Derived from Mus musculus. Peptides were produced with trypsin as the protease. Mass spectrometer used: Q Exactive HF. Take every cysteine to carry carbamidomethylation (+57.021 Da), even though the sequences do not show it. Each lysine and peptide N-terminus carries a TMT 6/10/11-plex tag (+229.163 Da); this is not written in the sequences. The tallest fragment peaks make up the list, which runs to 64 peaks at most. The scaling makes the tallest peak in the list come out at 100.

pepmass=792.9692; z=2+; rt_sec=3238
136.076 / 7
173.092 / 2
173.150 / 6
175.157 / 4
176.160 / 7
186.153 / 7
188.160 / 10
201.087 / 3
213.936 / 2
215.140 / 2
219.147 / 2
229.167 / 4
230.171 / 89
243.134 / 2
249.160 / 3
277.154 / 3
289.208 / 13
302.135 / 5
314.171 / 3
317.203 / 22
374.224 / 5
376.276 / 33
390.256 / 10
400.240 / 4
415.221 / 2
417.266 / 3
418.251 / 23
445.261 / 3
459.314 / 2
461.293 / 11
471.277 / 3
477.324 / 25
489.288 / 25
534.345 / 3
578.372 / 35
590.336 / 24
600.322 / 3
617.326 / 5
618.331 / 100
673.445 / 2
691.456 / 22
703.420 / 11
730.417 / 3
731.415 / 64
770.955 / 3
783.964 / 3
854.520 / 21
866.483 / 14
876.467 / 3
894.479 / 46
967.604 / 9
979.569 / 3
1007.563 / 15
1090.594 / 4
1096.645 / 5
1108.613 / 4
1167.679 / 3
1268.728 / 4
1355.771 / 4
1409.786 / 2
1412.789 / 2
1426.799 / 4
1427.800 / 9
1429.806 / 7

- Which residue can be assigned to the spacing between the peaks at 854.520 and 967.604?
  Gap 113.084: leucine or isoleucine (L/I), residue mass 113.084.

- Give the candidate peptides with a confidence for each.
  STAELYLTTK (confidence 0.99)

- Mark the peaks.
  618.33 b4; 230.17 tag ion; 731.42 b5; 894.48 b6; 578.37 y3; 376.28 y1; 477.32 y2; 489.29 b3; 590.34 a4; 418.25 b2; 691.46 y4; 317.20 b1; 854.52 y5; 1007.56 b7; 866.48 a6; 289.21 a1; 703.42 a5; 461.29 a3; 390.26 a2; 967.60 y6; 136.08 immonium Y; 1096.65 y7; 302.14 int TAE; 1090.59 b8-H2O; 400.24 b2-H2O; 1108.61 b8; 1268.73 y9; 249.16 int LY-CO; 471.28 b3-H2O; 314.17 int AEL; 201.09 int AE; 277.15 int LY; 1167.68 y8; 979.57 a7; 876.47 b6-H2O; 783.96 p-H2O^2; 600.32 b4-H2O; 173.09 int TA; 215.14 int LT; 243.13 int EL; 673.45 y4-H2O; 459.31 y2-H2O; 415.22 int TAEL

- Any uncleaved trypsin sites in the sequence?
  No missed cleavages.